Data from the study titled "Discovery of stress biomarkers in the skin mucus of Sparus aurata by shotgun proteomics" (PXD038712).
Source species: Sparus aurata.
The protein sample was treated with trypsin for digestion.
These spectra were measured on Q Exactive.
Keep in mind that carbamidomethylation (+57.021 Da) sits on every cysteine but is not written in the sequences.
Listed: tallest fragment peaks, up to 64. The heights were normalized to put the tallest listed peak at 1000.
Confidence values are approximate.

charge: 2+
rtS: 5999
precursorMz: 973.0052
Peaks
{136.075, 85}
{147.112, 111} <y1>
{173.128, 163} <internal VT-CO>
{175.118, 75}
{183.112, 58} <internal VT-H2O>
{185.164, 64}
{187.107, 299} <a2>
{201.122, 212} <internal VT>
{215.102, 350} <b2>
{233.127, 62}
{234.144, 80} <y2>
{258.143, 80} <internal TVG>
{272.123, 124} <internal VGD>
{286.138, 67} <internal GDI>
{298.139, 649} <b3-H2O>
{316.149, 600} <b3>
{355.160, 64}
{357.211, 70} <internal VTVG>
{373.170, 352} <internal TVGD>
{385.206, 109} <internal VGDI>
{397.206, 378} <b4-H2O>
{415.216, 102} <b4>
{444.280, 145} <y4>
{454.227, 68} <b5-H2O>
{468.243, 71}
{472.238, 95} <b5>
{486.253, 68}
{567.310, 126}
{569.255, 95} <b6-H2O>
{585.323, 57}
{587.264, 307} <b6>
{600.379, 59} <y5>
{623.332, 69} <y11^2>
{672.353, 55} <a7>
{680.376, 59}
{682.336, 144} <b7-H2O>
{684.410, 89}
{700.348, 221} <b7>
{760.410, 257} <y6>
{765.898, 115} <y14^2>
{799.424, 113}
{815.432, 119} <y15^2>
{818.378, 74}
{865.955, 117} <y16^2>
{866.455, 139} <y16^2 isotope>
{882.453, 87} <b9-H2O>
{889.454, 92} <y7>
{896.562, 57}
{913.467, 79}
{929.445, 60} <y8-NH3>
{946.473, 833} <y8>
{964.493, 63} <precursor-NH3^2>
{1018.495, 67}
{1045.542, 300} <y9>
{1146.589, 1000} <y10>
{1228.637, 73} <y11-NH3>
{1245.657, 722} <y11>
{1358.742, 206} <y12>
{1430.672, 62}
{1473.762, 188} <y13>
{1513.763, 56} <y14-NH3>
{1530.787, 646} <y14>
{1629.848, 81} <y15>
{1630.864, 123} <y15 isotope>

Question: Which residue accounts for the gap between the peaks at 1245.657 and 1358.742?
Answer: It works out to 113.085, which fits leucine or isoleucine (L/I) (residue mass 113.084).

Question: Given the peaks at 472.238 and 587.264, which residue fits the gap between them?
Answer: The gap comes to 115.026. The residue that fits is aspartate (D), residue mass 115.027.

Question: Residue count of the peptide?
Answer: Its length is 18 residues.

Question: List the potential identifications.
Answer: DVTVGDIVTVGECRPLSK (near certain)

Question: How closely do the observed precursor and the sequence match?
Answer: Theory gives m/z 973.0066; the error is then -1.4 ppm.

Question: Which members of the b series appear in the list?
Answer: b2, b3, b4, b5, b6 and b7.